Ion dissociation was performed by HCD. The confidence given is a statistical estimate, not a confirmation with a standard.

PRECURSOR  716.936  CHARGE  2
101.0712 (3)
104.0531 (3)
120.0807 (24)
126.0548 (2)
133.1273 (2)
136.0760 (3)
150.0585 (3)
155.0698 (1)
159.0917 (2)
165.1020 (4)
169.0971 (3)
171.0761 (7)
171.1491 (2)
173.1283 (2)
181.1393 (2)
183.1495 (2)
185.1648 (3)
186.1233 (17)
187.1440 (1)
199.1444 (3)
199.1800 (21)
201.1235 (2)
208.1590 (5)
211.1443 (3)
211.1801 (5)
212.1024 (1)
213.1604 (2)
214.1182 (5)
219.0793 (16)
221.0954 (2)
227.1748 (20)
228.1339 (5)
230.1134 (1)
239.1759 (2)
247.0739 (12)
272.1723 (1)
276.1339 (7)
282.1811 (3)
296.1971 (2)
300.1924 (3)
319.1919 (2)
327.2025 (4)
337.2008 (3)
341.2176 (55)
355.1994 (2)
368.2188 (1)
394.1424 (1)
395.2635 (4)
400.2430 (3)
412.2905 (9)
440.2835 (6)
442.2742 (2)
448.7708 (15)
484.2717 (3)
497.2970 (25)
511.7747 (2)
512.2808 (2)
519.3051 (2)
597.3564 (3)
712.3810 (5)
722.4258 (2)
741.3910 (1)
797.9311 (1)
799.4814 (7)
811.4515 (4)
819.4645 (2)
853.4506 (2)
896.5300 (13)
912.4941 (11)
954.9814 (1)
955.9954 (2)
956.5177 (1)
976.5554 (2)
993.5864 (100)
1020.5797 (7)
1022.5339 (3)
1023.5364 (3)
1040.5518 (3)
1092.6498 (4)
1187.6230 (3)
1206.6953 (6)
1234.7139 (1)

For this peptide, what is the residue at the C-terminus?
R = arginine.

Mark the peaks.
{"y2": 272.1723, "y4": 442.2742, "y7": 799.4814, "y7²⁺": 400.2430, "y8": 896.5300, "y8²⁺": 448.7708, "y9": 993.5864, "y9²⁺": 497.2970, "y10": 1092.6498, "y11": 1206.6953, "b2": 227.1748, "b3": 341.2176, "b4": 440.2835, "y9-NH3": 976.5554, "a2": 199.1800, "a4": 412.2905, "internal-LP-CO": 183.1495, "internal-NV-CO": 186.1233, "internal-LP": 211.1443, "internal-NV": 214.1182, "internal-IN": 228.1339, "internal-INV": 327.2025, "immonium F": 120.0807}

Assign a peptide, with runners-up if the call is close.
LINVPPPFLGLPR - 0.99

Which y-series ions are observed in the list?
y2, y4, y7, y8, y9, y10 and y11.